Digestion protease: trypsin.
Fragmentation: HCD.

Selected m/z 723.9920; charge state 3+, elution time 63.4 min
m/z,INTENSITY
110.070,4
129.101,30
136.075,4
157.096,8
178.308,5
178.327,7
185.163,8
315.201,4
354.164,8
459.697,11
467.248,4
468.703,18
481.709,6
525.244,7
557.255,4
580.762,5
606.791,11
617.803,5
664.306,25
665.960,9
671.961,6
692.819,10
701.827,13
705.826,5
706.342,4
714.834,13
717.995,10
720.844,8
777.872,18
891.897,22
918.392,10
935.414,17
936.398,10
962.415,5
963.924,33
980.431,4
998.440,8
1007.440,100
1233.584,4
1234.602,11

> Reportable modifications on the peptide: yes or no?
Yes, it carries N-ethylmaleimide on C6 and N-ethylmaleimide on C12.

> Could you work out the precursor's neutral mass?
Mass (neutral) 2168.954 Da, computed as (m/z − 1.00728) × 3.

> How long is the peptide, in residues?
A total of 19 residues.

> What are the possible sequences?
GVSGSC[Nethylmaleimide]NIDVVC[Nethylmaleimide]PEGDGRR, very high

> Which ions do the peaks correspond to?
{"129.10": "a2+", "157.10": "b2+", "557.26": "y9++", "606.79": "y10++", "664.31": "y11++", "671.96": "y17+++", "718.00": "parent-H2O+++", "720.84": "y12++", "777.87": "y13++", "891.90": "y14++", "935.41": "y15++", "963.92": "y16++", "998.44": "b18++", "1007.44": "y17++"}